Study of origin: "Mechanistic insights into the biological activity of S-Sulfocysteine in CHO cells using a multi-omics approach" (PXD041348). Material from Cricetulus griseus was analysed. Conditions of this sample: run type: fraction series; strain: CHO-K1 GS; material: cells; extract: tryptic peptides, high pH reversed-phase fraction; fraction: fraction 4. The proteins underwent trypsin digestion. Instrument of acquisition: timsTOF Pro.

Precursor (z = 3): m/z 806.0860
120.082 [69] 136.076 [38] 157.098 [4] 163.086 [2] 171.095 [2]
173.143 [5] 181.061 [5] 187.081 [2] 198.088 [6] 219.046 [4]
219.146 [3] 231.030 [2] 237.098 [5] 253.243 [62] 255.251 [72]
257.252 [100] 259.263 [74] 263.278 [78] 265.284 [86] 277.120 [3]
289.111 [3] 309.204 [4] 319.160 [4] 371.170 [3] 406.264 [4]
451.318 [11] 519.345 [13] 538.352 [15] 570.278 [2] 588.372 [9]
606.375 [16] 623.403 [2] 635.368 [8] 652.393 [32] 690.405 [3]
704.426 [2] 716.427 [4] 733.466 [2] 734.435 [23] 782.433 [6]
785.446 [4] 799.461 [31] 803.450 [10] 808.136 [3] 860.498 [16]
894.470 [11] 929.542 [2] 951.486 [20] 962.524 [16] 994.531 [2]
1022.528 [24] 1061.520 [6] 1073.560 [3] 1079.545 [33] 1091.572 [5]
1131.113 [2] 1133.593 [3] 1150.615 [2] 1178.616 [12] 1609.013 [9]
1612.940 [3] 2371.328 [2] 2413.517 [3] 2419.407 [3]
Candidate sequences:
* [TMTpro]-TLSQC[Carbamidomethyl]GAGVFEYFNSK[TMTpro] (0.99)
Calculated mass: 2415.2390 Da | Residues whose order the peaks leave open: none
Ion assignments:
120.082 [69](imm F) 136.076 [38](imm Y) 157.098 [4](internal-GV) 163.086 [2](unknown) 171.095 [2](unknown)
173.143 [5](unknown) 181.061 [5](unknown) 187.081 [2](unknown) 198.088 [6](unknown) 219.046 [4](unknown)
219.146 [3](unknown) 231.030 [2](unknown) 237.098 [5](unknown) 253.243 [62](unknown) 255.251 [72](unknown)
257.252 [100](unknown) 259.263 [74](unknown) 263.278 [78](unknown) 265.284 [86](unknown) 277.120 [3](internal-FE)
289.111 [3](unknown) 309.204 [4](unknown) 319.160 [4](unknown) 371.170 [3](unknown) 406.264 [4](b1)
451.318 [11](y1) 519.345 [13](b2) 538.352 [15](y2) 570.278 [2](unknown) 588.372 [9](b3-H2O)
606.375 [16](b3) 623.403 [2](unknown) 635.368 [8](y3-NH3) 652.393 [32](y3) 690.405 [3](unknown)
704.426 [2](unknown) 716.427 [4](b4-H2O) 733.466 [2](unknown) 734.435 [23](b4) 782.433 [6](y4-NH3)
785.446 [4](unknown) 799.461 [31](y4) 803.450 [10](unknown) 808.136 [3](unknown) 860.498 [16](unknown)
894.470 [11](b5) 929.542 [2](unknown) 951.486 [20](b6) 962.524 [16](y5) 994.531 [2](a7)
1022.528 [24](b7) 1061.520 [6](b8-H2O) 1073.560 [3](y6-H2O) 1079.545 [33](b8) 1091.572 [5](y6)
1131.113 [2](unknown) 1133.593 [3](unknown) 1150.615 [2](a9) 1178.616 [12](b9) 1609.013 [9](unknown)
1612.940 [3](unknown) 2371.328 [2](unknown) 2413.517 [3](unknown) 2419.407 [3](unknown)